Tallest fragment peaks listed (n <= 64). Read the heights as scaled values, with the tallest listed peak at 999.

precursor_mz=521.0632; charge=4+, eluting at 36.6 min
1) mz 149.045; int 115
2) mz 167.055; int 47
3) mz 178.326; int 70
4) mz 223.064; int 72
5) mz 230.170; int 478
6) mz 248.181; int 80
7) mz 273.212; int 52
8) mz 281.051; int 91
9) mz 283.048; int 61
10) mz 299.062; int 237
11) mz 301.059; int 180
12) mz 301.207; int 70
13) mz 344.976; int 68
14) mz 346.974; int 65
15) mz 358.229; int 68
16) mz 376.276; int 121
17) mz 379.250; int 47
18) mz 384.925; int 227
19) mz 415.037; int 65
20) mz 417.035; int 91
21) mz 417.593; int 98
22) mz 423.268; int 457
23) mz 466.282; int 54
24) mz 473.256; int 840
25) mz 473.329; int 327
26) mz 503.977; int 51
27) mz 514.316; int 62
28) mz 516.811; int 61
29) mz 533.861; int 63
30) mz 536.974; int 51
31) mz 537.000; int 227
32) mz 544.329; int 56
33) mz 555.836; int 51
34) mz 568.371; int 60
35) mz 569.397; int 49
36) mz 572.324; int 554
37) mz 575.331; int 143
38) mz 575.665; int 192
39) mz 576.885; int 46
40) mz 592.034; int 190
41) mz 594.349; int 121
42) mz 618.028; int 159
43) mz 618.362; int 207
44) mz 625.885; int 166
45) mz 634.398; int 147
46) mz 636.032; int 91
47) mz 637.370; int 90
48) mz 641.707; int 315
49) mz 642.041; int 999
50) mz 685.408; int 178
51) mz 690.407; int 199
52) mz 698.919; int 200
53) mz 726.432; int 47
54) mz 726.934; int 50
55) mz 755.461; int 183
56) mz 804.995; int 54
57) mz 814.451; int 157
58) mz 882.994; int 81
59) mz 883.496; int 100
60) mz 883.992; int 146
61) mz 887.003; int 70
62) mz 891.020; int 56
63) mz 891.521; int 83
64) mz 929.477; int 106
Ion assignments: y1 +K[TMT6plex] = 376.276, y2 +P = 473.329, y6(2+) = 576.885, y6(3+) = 384.925, y7(2+) +D = 634.398, y7(3+) = 423.268, y8(2+) +E = 698.919, y8(3+) = 466.282, y9(2+) +L = 755.461, y9(3+) = 503.977, y10(2+) +V = 804.995, y10(3+) = 537.000, y12(2+) +GD = 891.020, y12(3+) = 594.349, b1 +[TMT6plex]-A = 301.207, b2 +G = 358.229, b3 +D = 473.256, b4 +V = 572.324, b5 +L = 685.408, b6 +E = 814.451, b7 +D = 929.477, b11(3+) = 536.974, y5-NH3(2+) = 533.861, y6-NH3(2+) = 568.371, y7-NH3(2+) = 625.885, y8-NH3(2+) = 690.407, a1 = 273.212, a4 = 544.329, precursor-NH3(4+) = 516.811, intact tag = 230.170, y12(2+) 13C = 891.521
Putative IDs:
* [TMT6plex]-AGDVLEDS[Dehydrated]PK[TMT6plex]RPK[TMT6plex] 85%
PTMs: a TMT 6/10/11-plex tag on the N-terminus, dehydration on S8, a TMT 6/10/11-plex tag on K10 and a TMT 6/10/11-plex tag on K13
Molecular formula: C84[13C]12H160N21[15N]3O26
Precursor mass error: -0.6 ppm
Backbone bonds with an ion: 9 of 12
Organism: Mus musculus
Observed mass: 2080.224 Da
Order taken from the database: S8-R11

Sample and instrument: The sample derives from Mus musculus. The study asks how the natural compound Corylin delays aging in mice, using proteome, phosphoproteome and lysine acetylome profiling of quadriceps, kidney and liver from male and female mice. Young, aged, and aged Corylin-treated mice are compared, with samples multiplexed by TMT 10-plex labeling alongside a pooled reference channel. These runs are the phosphoproteome part. The sample: strain: C57BL/6J; material: quadriceps muscle; extract: TiO2 phosphopeptide enrichment (acetyl-lysine flow-through); sex: male; mixed groups: young, aged, aged + Corylin, pooled reference. Proteins were digested with trypsin. Which instrument? Orbitrap Fusion Lumos.